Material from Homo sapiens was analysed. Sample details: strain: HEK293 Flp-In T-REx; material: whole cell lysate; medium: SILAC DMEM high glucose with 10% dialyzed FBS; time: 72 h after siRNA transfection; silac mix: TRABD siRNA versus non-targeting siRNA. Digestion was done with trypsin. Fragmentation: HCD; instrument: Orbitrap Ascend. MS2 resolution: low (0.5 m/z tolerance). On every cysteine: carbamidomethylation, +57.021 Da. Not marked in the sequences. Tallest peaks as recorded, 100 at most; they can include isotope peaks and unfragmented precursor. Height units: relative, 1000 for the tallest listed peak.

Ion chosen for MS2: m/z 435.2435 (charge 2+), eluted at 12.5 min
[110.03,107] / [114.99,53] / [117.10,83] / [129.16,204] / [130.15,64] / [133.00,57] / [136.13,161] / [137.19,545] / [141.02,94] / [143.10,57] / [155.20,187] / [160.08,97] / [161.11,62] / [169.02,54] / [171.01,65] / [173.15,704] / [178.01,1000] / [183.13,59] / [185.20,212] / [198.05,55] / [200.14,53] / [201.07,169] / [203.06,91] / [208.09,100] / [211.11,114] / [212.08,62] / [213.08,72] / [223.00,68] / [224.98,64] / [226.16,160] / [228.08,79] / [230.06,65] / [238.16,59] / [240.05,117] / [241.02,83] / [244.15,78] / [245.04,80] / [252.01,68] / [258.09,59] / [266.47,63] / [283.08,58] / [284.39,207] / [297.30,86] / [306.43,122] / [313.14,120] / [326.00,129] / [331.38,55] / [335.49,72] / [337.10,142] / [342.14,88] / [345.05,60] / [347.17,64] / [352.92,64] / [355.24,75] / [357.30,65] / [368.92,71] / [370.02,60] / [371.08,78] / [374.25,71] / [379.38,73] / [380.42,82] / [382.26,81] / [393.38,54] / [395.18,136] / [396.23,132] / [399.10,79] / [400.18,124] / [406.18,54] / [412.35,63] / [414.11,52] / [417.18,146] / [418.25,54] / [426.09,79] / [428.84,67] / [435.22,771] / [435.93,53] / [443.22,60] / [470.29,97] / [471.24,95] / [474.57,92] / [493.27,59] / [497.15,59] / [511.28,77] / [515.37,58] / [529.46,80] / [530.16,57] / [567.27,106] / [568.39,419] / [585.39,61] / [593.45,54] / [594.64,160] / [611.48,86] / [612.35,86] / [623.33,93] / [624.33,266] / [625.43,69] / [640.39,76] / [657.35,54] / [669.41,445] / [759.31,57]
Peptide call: TVTPASSAK[Label:13C(6)15N(2)]
Reliability: 0.99
PTMs: a heavy SILAC label on K9
Chemical formula: C30[13C]6H64N8[15N]2O14
Monoisotopic mass: 868.4745 Da
Share of listed intensity explained: 26%
Bonds covered: 7 of 8
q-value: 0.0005
Protein: Dihydropyrimidinase-related protein 2 (DPYSL2, Q16555)
Measured neutral mass: 868.472 Da
Peak annotations: 155.20 y1, 226.16 y2, 313.14 y3, 400.18 y4, 568.39 y6, 669.41 y7, 201.07 b2, 399.10 b4, 470.29 b5, 137.19 y1-H2O, 208.09 y2-H2O, 183.13 b2-H2O, 173.15 a2